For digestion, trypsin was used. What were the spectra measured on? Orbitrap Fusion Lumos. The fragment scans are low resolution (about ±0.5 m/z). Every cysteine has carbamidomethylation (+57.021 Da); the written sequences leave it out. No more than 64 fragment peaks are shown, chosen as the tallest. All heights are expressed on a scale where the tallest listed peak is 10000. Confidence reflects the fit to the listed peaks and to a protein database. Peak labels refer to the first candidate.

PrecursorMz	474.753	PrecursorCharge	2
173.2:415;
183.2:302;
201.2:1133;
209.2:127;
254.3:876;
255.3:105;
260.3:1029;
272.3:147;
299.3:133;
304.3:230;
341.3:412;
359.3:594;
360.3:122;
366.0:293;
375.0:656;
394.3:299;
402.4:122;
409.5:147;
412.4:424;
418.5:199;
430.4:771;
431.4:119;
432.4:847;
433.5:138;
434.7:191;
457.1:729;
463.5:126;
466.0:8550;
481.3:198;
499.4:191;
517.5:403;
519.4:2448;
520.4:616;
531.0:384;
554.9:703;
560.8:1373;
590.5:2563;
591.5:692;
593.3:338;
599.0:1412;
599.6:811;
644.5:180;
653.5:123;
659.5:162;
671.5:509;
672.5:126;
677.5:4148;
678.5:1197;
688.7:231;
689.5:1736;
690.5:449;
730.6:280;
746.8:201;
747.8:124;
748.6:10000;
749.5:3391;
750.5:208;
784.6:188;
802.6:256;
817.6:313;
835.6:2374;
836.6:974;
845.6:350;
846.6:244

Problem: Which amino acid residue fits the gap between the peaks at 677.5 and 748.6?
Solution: The difference is 71.1, which corresponds to alanine (A), residue mass 71.0.

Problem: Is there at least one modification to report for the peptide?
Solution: Negative.

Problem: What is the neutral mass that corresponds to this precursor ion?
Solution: Result 947.491 Da; calc: (m/z − 1.00728) × 2.

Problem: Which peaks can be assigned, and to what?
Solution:
b2-18: 183.2
b2: 201.2
b3-18: 254.3
y2 or y5^2: 260.3
b4-18: 341.3
b4: 359.3
b4 iso1: 360.3
y8^2: 375.0
b5-18: 412.4
b5: 430.4
b5 iso1: 431.4
y4: 432.4
y4 iso1: 433.5
precursor-18^2: 466.0
b6: 517.5
y5: 519.4
y5 iso1: 520.4
y6: 590.5
y6 iso1: 591.5
b8-18: 671.5
b8-18 iso1: 672.5
y7: 677.5
y7 iso1: 678.5
b8: 689.5
b8 iso1: 690.5
y8-18: 730.6
y8: 748.6
y8 iso1: 749.5
b9: 802.6
y9-18: 817.6
y9: 835.6
y9 iso1: 836.6

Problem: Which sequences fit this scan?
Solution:
  LSASASGDIK | 99%

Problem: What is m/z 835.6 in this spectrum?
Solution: The ion observed at m/z 835.6 is y9. It represents the last 9 residues (SASASGDIK), charge 1+.

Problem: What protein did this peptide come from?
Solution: Laminin G domain-containing protein (SELMODRAFT_445106, D8SFM0), residues 687 to 696 (not unique: other genes encoding it, 4).